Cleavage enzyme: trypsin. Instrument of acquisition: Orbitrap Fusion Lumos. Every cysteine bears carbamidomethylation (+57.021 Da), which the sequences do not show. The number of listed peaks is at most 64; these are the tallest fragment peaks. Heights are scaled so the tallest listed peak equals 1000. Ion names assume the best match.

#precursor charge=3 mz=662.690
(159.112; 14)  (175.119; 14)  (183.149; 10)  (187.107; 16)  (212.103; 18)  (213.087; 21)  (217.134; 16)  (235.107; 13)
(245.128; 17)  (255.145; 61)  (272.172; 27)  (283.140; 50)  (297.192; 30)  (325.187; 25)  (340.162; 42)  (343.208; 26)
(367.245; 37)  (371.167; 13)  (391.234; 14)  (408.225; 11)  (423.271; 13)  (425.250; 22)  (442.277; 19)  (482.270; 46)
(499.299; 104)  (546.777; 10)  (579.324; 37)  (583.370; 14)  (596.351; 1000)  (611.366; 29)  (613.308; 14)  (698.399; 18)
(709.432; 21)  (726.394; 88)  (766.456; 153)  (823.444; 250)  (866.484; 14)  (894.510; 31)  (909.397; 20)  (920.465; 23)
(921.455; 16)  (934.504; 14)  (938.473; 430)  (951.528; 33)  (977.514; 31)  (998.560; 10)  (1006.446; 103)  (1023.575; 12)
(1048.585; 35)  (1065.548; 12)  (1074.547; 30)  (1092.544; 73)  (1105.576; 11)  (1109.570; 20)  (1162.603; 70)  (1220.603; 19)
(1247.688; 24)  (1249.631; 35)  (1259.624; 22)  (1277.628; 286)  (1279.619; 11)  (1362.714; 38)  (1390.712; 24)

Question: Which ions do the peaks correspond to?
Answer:
| m/z | ion |
|---|---|
| 175.119 | y1 |
| 212.103 | internal PGG |
| 213.087 | b2 |
| 217.134 | internal PF-CO |
| 245.128 | internal PF |
| 255.145 | y2-NH3 |
| 272.172 | y2 |
| 283.140 | internal PGQ |
| 325.187 | internal GIPG |
| 340.162 | internal PGQG |
| 367.245 | y3-H2O |
| 425.250 | y4-NH3 |
| 442.277 | y4 |
| 482.270 | b4 |
| 499.299 | y5 |
| 546.777 | b10 2+ |
| 579.324 | b5 |
| 596.351 | y6 |
| 611.366 | internal PLRPF |
| 698.399 | a6 |
| 709.432 | y7 |
| 726.394 | b6 |
| 766.456 | y8 |
| 823.444 | b7 |
| 894.510 | y9 |
| 920.465 | b8-H2O |
| 934.504 | y10-NH3 |
| 938.473 | b8 |
| 951.528 | y10 |
| 1048.585 | y11 |
| 1092.544 | b10 |
| 1220.603 | b11 |
| 1249.631 | a12 |
| 1259.624 | b12-H2O |
| 1277.628 | b12 |
| 1362.714 | a13 |
| 1390.712 | b13 |

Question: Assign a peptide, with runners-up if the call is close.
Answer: DPLRPFPDPGQGIPGGLPR (0.99)

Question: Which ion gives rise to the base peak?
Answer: At m/z 596.351: y6, corresponding to the last 6 residues (PGGLPR), charge 1+.